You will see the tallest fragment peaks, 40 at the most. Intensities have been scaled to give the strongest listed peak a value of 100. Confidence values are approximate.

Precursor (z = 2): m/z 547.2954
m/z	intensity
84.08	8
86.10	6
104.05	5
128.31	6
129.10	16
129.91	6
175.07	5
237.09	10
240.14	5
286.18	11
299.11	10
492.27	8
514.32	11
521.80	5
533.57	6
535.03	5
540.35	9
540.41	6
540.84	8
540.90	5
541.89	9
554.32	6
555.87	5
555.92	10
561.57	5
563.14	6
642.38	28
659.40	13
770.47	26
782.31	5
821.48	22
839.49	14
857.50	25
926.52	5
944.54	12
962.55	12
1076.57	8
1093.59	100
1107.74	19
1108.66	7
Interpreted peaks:
y2: 237.09
b4: 514.32
b5: 642.38
b6: 770.47
b7: 857.50
b8: 944.54
b7-H2O: 839.49
b8-H2O: 926.52
prec: 1093.59
imm K-NH3: 84.08
imm L/I: 86.10
imm M: 104.05
Ranked matches:
1. RPLFQKSSM (99%)
Molecular formula: C48H80N14O13S | Precursor mass error: +1.1 ppm | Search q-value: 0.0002 | Taxon: Homo sapiens | Order not shown by the fragments: R1-F4

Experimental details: This sample is of Homo sapiens origin. Sample details: material: ovarian tumor tissue; clinical group: high-grade serous ovarian carcinoma; extract: MHC class I immunoprecipitated peptides (W6/32). No protease step here; the peptides were measured undigested. Mass spectrometer: Q Exactive HF.